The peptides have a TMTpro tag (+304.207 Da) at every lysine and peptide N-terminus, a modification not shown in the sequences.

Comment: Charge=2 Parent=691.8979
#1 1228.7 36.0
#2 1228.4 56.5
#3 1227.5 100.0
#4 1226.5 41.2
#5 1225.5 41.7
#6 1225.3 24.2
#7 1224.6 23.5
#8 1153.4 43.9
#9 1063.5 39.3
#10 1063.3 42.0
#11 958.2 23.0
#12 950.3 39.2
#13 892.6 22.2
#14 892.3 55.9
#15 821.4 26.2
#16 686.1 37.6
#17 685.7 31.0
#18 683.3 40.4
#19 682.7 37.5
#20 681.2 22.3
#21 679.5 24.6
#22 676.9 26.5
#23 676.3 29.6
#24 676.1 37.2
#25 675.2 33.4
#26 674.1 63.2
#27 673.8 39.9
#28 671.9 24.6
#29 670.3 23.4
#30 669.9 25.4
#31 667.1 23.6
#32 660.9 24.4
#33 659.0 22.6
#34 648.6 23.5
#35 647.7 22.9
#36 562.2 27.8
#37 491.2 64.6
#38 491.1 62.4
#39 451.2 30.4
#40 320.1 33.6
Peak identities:
m/z 451.2: y1
m/z 491.2: b2
m/z 562.2: b3
m/z 683.3: precursor-H2O^2
m/z 821.4: y4
m/z 892.3: y5
Call: ADAQQNK
ID confidence: moderate

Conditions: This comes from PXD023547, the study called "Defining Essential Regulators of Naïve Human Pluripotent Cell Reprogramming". The sample comes from Homo sapiens. Dual cross-linking (DSG, formaldehyde), feeder depletion, nuclear chromatin sonication, anti-PCGF3+5 immunoprecipitation, on-bead trypsin digestion, TMT 16-plex labelling (qPLEX-RIME), Orbitrap Fusion Lumos LC-MS/MS; processed in Proteome Discoverer. The sample: material: pluripotent stem cell chromatin; extract: anti-PCGF3+5 chromatin immunoprecipitation (RIME). Peptides were produced with trypsin as the protease. The instrument was Orbitrap Fusion Lumos, and the fragmentation method was CID. Fragment masses are of low resolution, good to about 0.5 m/z.